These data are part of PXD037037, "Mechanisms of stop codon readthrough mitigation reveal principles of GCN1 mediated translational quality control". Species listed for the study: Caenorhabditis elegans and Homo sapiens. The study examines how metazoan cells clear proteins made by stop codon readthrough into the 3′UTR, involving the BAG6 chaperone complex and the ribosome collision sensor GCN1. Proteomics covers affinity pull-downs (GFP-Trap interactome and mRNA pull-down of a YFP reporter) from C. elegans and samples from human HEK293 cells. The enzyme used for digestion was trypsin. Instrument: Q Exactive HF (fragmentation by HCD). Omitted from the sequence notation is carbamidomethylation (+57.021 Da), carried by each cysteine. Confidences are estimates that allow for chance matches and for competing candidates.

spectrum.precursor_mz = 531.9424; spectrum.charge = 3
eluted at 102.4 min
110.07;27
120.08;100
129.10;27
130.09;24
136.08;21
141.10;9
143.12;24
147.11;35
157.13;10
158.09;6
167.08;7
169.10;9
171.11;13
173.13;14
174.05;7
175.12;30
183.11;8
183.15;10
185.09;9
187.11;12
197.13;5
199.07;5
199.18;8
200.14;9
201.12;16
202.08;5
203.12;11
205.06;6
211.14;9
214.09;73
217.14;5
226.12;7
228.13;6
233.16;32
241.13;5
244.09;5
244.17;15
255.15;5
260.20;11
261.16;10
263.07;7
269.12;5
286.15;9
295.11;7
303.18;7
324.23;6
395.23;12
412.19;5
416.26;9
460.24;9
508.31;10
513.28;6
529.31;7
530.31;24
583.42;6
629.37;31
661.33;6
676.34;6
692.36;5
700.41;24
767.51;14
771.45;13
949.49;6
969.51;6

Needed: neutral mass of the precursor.
1592.805 Da; that is (m/z − 1.00728) times 3.

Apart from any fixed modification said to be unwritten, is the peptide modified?
Yes, it bears oxidation on M8.

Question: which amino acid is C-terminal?
That is arginine (R).

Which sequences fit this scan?
LFGGSVDM[+15.9949]AAVNIQR (confidence 0.99)

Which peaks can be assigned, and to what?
{"120.08": "immonium F", "158.09": "y1-NH3", "175.12": "y1", "202.08": "int GGS", "233.16": "a2", "261.16": "b2", "286.15": "y2-NH3", "303.18": "y2", "416.26": "y3", "513.28": "y4-NH3", "530.31": "y4", "629.37": "y5", "676.34": "b7", "700.41": "y6", "771.45": "y7", "969.51": "y9-CH4SO"}

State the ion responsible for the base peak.
m/z 120.08 corresponds to immonium F, i.e. the immonium ion of phenylalanine.

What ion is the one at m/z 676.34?
m/z 676.34 = b7; the first 7 residues (LFGGSVD), charge 1+.

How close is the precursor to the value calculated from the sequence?
The theoretical value, m/z 531.9400, yields a relative error of +4.6 ppm.